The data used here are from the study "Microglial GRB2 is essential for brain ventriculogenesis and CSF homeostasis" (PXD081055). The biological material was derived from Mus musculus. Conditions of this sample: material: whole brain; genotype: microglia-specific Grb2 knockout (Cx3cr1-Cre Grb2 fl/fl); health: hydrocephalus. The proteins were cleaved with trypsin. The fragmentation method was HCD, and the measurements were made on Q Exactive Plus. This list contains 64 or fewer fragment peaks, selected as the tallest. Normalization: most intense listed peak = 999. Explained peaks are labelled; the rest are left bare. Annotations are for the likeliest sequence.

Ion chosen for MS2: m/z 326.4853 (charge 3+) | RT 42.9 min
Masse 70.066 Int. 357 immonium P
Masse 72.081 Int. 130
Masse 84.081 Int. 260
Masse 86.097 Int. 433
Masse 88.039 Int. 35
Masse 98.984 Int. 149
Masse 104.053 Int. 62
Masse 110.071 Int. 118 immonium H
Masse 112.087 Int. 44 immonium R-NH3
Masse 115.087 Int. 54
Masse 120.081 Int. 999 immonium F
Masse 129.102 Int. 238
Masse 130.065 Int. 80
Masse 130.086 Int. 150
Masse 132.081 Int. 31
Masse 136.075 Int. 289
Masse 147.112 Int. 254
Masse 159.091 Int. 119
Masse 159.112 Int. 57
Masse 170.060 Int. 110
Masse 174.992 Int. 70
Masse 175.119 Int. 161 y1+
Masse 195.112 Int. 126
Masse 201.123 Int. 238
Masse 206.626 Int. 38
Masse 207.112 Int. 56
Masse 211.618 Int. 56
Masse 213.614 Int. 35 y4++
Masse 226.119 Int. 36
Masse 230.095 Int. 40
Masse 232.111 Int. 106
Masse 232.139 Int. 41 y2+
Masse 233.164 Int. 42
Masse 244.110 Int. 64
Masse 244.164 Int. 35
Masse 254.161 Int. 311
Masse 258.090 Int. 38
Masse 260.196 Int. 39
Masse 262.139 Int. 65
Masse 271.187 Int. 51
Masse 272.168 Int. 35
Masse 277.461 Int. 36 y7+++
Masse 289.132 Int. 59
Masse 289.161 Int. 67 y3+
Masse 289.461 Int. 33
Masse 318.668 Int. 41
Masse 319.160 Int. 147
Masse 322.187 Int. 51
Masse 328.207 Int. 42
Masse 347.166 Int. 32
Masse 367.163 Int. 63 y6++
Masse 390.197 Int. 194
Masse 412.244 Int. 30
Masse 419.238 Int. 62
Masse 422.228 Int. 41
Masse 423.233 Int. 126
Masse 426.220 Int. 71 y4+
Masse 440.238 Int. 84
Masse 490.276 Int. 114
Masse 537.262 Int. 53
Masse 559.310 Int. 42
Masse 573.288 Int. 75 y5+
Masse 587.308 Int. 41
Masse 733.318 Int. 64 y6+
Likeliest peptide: FPC[Carbamidomethyl]FHGGR
Match probability: 0.99
Chemical formula: C44H60N14O10S; Calculated monoisotopic mass: 976.4338 Da; Precursor error: +0.3 ppm; Intensity explained: 30%; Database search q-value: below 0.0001; Species: Mus musculus; Order not shown by the fragments: none
Probable second peptide in the scan: RPWFAGDK (3+), giving 147.11 -> y1+; 254.16 -> b2+; 262.14 -> y2+; 319.16 -> y3+; 390.20 -> y4+; 440.24 -> b3+; 537.26 -> y5+; 587.31 -> b4+